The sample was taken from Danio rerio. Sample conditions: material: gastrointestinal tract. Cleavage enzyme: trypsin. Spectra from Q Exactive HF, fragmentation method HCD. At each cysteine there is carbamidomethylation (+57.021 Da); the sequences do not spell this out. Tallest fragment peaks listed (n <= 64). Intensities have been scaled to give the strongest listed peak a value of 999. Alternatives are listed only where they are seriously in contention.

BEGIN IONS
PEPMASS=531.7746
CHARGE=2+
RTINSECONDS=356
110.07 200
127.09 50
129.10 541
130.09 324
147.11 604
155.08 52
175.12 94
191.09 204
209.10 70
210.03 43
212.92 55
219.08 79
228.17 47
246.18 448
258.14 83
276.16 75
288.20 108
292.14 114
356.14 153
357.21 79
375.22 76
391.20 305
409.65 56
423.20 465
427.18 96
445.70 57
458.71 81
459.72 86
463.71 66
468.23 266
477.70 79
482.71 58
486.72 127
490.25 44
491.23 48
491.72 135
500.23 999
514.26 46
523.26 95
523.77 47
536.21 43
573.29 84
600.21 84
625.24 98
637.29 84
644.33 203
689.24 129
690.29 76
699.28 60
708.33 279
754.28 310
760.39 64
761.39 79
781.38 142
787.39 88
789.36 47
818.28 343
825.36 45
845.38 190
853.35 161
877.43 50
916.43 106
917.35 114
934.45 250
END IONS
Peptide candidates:
1) KGGGSGTLEEK (prob. 0.90)
Error: -0.6 ppm | From protein: Bri3-binding protein (bri3bp, A2CEA9) | Residues: 196-206 | Measured neutral mass: 1061.535 Da | Order not shown by the fragments: G3-E9
Fragment assignments:
| m/z | ion |
|---|---|
| 129.10 | y1-H2O |
| 130.09 | y1-NH3 |
| 147.11 | y1 |
| 258.14 | y2-H2O |
| 276.16 | y2 |
| 523.26 | precursor-NH3++ |
| 787.39 | b9 |
| 877.43 | y9 |
| 916.43 | b10 |
| 934.45 | y10 |
Looks chimeric with: M[Oxidation]AHAM[Oxidation]DEVK [z=2] - b2 219.08, y2 246.18, b3 356.14, y3 375.22, b4 427.18, y4 490.25, y5 637.29, b6 689.24, y6 708.33, b7 818.28, y7 845.38, b8 917.35